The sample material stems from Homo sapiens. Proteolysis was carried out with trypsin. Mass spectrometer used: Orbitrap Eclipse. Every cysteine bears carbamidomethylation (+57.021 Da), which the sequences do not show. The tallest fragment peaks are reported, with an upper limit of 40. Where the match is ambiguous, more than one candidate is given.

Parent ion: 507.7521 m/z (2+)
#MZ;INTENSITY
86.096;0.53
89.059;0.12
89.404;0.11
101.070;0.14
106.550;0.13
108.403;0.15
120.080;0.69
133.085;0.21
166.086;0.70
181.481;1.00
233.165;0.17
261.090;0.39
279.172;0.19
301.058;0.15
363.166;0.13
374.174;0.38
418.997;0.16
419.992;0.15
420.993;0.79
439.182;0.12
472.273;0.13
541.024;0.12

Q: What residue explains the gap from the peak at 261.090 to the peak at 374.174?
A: It works out to 113.084, which fits leucine or isoleucine (L/I) (residue mass 113.084).

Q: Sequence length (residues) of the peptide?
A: Residue count: 8.

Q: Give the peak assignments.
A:
imm L/I 86.096
imm Q 101.070
imm F 120.080
y1 166.086
b2 261.090
y2 279.172
internal FSQ 363.166
b3 374.174

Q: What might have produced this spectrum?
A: MELFSQLF - 95%